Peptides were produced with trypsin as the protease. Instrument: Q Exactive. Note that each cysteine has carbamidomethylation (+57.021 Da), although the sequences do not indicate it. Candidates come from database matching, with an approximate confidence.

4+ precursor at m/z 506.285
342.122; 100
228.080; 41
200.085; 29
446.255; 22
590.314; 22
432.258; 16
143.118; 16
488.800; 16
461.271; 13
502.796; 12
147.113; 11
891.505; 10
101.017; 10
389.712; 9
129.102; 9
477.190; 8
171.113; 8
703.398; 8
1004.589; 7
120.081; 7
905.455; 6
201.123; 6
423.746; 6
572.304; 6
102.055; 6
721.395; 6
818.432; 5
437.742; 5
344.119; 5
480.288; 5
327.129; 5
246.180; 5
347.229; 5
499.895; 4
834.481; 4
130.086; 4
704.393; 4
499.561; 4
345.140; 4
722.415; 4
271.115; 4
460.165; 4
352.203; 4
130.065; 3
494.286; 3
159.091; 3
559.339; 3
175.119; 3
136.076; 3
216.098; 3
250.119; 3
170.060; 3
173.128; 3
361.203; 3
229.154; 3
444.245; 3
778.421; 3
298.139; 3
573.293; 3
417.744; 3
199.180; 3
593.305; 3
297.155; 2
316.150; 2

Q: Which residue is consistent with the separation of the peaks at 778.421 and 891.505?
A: The gap amounts to 113.084; the matching residue is leucine or isoleucine (L/I) at residue mass 113.084.

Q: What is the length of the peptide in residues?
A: 18 residues long.

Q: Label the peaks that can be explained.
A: imm E 102.06 | y1-H2O 129.10 | y1-NH3 130.09 | a2 143.12 | y1 147.11 | b2 171.11 | y2-NH3 229.15 | y2 246.18 | internal ISD-H2O 298.14 | internal ISD 316.15 | internal ENT-H2O 327.13 | internal ENT 345.14 | y3 347.23 | y6^2 352.20 | b7^2 389.71 | b8-NH3^2 437.74 | y4-NH3 444.25 | b8^2 446.26 | y4 461.27 | b9-NH3^2 494.29 | b9^2 502.80 | b10^2 559.34 | y5-H2O 572.30 | y5-NH3 573.29 | y5 590.31 | y6 703.40 | b7 778.42 | y7 818.43 | b8 891.51 | y8 905.46 | b9 1004.59

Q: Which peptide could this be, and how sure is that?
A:
#1 AVKLHDNLIISDLENTVK	0.99

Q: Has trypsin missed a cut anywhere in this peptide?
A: Yes, 1; the enzyme did not cut after K3.

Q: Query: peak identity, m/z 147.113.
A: At m/z 147.113: y1, corresponding to the last residue (K), charge 1+.

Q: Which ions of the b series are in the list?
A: b2, b7, b8, b9 and b10.

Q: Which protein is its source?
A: Cytospin-A (Specc1l, Q2KN98), residues 703 to 720.